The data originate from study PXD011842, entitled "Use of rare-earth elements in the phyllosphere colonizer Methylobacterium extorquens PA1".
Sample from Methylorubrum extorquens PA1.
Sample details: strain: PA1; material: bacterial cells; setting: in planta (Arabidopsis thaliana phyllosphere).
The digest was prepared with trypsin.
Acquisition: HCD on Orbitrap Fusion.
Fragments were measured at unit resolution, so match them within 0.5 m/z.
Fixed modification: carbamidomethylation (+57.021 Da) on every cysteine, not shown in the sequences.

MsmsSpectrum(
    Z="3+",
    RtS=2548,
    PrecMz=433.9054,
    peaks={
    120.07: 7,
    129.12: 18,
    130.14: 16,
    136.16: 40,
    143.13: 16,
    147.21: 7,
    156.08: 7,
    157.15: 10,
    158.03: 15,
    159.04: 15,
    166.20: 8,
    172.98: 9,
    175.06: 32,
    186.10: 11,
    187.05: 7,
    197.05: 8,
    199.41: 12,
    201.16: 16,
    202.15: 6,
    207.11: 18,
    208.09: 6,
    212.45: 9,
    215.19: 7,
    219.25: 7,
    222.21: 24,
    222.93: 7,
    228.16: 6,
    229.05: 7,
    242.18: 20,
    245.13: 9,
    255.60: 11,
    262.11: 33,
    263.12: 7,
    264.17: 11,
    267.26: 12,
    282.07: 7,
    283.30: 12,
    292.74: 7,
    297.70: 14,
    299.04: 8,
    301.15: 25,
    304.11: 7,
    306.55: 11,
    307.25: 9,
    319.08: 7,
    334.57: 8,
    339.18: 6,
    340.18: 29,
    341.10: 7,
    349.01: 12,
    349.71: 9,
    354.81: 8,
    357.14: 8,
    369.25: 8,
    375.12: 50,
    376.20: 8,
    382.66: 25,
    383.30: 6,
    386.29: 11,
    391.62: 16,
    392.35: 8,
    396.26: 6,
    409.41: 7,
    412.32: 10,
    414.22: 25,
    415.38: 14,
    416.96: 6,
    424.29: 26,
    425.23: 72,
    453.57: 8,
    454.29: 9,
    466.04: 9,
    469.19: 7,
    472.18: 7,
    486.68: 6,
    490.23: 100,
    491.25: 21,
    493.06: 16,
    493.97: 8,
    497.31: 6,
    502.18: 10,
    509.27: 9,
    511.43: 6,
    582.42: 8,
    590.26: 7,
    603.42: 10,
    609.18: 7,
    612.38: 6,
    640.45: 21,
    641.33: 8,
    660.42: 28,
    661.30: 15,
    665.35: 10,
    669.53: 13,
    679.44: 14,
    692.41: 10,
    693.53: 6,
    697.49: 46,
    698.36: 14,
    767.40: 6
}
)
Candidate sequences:
  SGRLPEGLDLSR 0.99
Precursor mass error: +0.1 ppm | Explained intensity: 31% | Bond coverage: 8 of 11 | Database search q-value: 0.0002 | Species: Methylorubrum extorquens | Residues the ladder does not order: S1-R3, P5-E6
Annotated peaks: 490.23 -> y4, 375.12 -> y3, 697.49 -> b7, 262.11 -> y2, 175.06 -> y1, 660.42 -> y6, 414.22 -> b4, 301.15 -> b3, 491.25 -> y4 iso1, 158.03 -> y1-NH3, 661.30 -> y6 iso1, 698.36 -> b7 iso1, 603.42 -> y5, 245.13 -> y2-NH3, 376.20 -> y3 iso1, 396.26 -> b4-H2O